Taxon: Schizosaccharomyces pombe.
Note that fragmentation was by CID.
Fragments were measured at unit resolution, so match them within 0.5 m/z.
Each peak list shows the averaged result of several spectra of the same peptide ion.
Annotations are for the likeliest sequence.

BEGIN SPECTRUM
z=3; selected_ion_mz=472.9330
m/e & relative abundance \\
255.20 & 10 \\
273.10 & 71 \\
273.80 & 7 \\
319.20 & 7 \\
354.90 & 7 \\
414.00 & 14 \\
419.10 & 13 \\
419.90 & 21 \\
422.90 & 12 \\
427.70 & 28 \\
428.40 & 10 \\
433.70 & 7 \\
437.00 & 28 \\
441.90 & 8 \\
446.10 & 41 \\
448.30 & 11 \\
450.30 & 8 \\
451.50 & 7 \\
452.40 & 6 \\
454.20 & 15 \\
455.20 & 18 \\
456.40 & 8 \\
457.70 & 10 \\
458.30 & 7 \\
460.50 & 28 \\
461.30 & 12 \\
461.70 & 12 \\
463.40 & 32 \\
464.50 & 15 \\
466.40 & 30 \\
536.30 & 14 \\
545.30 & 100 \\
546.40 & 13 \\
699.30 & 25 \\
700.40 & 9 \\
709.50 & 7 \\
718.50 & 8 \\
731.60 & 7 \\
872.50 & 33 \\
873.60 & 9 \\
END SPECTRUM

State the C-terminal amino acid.
Arginine, i.e. R.

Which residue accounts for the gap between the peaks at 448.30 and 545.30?
Subtraction gives 97.00, which matches the residue mass of proline (P) (97.05).

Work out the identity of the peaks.
319.20 [y3] | 448.30 [y4] | 545.30 [y5] | 273.10 [y5^2] | 354.90 [y6^2] | 433.70 [y8^2] | 709.50 [b7] | 872.50 [b8] | 437.00 [b8^2] | 546.40 [y5+i] | 873.60 [b8+i]

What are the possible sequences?
KPILVASYPEGSR
Certainty: 99%

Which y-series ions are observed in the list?
y3, y4, y5, y6 and y8.

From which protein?
Putative ERAD-associated E3 ubiquitin-protein ligase component (SPBC28F2.08c, Q9USV0), residues 34 to 46.